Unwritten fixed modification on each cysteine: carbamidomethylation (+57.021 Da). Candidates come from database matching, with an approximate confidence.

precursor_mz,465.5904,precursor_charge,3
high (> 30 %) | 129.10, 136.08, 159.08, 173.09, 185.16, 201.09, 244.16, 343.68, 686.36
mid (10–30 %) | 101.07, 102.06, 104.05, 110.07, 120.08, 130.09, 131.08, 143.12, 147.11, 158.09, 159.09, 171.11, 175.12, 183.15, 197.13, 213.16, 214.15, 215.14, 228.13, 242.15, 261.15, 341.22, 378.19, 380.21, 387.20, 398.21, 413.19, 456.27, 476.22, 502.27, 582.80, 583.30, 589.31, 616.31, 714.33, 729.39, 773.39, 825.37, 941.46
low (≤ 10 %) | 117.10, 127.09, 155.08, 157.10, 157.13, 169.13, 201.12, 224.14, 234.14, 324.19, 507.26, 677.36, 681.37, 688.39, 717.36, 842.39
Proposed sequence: LVQLVQGMQHNK (confident)
PTMs: none; Calculated mass: 1393.7500 Da; Precursor error: -0.5 ppm; Backbone bonds with an ion: 8 of 11; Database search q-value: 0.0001; Residues the ladder does not order: L1-V2, G7-Q9
Annotation: {"185.16": "a2+", "129.10": "y1-H2O+", "101.07": "imm(Q)", "131.08": "y2++", "147.11": "y1+", "213.16": "b2+", "714.33": "y6+", "341.22": "b3+", "583.30": "y10-NH3++", "110.07": "imm(H)", "825.37": "y7-NH3+", "130.09": "y1-NH3+", "261.15": "y2+", "413.19": "y7-NH3++", "398.21": "y3+", "941.46": "y8+", "104.05": "imm(M)", "842.39": "y7+", "324.19": "b3-NH3+"}
Likely interfering peptide: SASPIWDR (2+, m/z 466.24): b2+ 159.08, y1+ 175.12, y3+ 476.22, y4+ 589.31, y5+ 686.36, y6+ 773.39

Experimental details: The sample was taken from Arabidopsis thaliana. Recorded for this sample: material: anthers; time: flower stage 12-15; genotype: QQS overexpression (35S:QQS-Flag); extract: anti-FLAG immunoprecipitation. Proteins were digested with trypsin. Mass spectrometer: LTQ. Fragmentation method: HCD.